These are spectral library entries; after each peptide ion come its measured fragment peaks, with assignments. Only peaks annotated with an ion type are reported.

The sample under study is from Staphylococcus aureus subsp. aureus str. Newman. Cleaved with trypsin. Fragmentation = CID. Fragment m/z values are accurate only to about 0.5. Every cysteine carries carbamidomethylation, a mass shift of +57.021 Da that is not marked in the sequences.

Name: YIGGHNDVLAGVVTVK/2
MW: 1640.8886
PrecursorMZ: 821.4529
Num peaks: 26
347.3 16 y3
446.4 15 y4
500.3 10 a5
528.3 9 b5
602.3 22 y6
626.5 32 y12^2+
642.3 12 b6
655.0 27 y13^2+
673.4 33 y7
683.5 95 y14^2+
757.4 19 b7
786.6 28 y8
787.7 12 y8 M+1
812.3 100 precursor-H2O^2+
856.4 16 b8
885.6 21 y9
969.5 12 b9
1000.7 22 y10
1040.6 34 b10
1097.7 21 b11 or y11-NH3
1114.7 42 y11
1115.7 15 y11 M+1
1196.6 31 b12
1295.7 24 b13
1365.8 17 y14
1378.7 10 b14-H2O
Confidence: confident, 99%

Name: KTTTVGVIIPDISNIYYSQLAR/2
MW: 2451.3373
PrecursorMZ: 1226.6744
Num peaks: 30
531.4 3 b5
574.4 2 y5
687.5 7 b7
688.6 2 b7 M+1
782.6 4 b8-H2O
800.5 12 b8
801.6 3 b8 M+1
895.7 7 b9-H2O
900.6 5 y7
901.7 2 y7 M+1
913.6 33 b9
914.7 8 b9 M+1
1125.8 6 b11
1126.8 2 b11 M+1
1127.6 2 y9
1214.7 5 y10
1215.7 4 y10 M+1
1325.8 2 b13
1327.9 13 y11
1328.8 9 y11 M+1
1539.8 100 y13
1540.8 64 y13 M+1
1652.9 37 y14
1653.9 21 y14 M+1
1716.1 2 b16
1717.1 2 b16 M+1
1766.1 27 y15
1767.0 13 y15 M+1
1922.1 13 y17
1923.1 9 y17 M+1
Confidence: confident, 99%

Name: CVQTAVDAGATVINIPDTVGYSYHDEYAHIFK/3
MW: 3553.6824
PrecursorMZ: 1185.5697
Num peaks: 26
659.5 6 b6
845.5 6 b8
915.7 7 y15^2+
973.5 13 b10
1021.8 77 y17^2+
1074.5 6 b11
1078.4 26 y18^2+
1099.4 10 y30^3+
1135.0 19 y19^2+
1155.6 16 b12-H2O
1241.4 25 y21^2+
1292.0 46 y22^2+
1327.1 9 y23^2+
1356.1 63 y24^2+
1391.6 28 y11-H2O or y25^2+
1409.8 6 y11
1449.0 95 y26^2+
1489.3 7 y27-H2O^2+
1498.6 100 y27^2+
1513.8 14 b15
1514.8 9 b15 M+1
1534.0 30 y28^2+
1584.5 30 y29^2+
1631.2 12 b30^2+
1648.6 16 y30^2+
1830.1 7 y15
Confidence: confident, 99%